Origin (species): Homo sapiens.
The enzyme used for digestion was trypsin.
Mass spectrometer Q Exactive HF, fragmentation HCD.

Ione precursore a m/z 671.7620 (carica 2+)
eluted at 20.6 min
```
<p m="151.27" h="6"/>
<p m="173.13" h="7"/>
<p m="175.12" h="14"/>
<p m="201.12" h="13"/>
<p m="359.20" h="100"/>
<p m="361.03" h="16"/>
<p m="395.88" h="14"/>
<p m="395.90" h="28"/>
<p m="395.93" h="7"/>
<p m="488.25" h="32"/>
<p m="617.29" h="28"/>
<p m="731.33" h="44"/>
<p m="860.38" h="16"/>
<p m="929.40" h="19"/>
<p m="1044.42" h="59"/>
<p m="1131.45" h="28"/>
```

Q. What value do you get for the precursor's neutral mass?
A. Computed: 1341.509 Da. Method: (m/z − 1.00728) × 2.

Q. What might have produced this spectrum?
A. LSDS[Phospho]ENEEPSR, probability 0.99

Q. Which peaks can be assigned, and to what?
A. a2 173.13 | y1 175.12 | b2 201.12 | y3 359.20 | y4 488.25 | y5 617.29 | y6 731.33 | y7 860.38 | y8-H3PO4 929.40 | y9-H3PO4 1044.42 | y10-H3PO4 1131.45

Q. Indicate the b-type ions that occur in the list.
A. b2.